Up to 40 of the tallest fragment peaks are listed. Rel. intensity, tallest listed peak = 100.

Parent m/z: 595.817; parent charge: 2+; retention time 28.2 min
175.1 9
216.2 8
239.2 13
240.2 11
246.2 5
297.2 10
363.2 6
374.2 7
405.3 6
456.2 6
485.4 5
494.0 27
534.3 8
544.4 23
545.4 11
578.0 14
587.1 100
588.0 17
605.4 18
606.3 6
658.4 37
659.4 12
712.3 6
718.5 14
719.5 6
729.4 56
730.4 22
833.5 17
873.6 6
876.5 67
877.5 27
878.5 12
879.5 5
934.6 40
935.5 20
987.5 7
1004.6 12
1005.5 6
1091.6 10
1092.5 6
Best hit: VSQFANGLQAR
Match confidence: 99%
Competing matches: nothing close
Modifications: none
Molecular formula: C51H83N17O16
Bond coverage: 9 of 10
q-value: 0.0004
Measured neutral mass: 1189.619 Da
Order not fixed by the main ion series: G7-L8
Marked peaks: 175.1 -> y1 | 246.2 -> y2 | 297.2 -> b3-H2O | 374.2 -> y3 | 544.4 -> y5 | 545.4 -> y5 isotope | 587.1 -> p-H2O++ | 658.4 -> y6 | 659.4 -> y6 isotope | 712.3 -> y7-NH3 | 729.4 -> y7 | 730.4 -> y7 isotope | 876.5 -> y8 | 877.5 -> y8 isotope | 987.5 -> y9-NH3 | 1004.6 -> y9 | 1005.5 -> y9 isotope | 1091.6 -> y10 | 1092.5 -> y10 isotope

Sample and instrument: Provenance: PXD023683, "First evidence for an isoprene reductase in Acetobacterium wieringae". Sample details: organism: enrichment culture (Acetobacterium wieringae and Comamonas sp.); material: cells; medium: H2/bicarbonate minimal medium; treatment: no isoprene; time: 10 days. Proteins were digested with trypsin. How were the spectra acquired? On Orbitrap Fusion Lumos, using HCD. Fragments were measured at unit resolution, so match them within 0.5 m/z.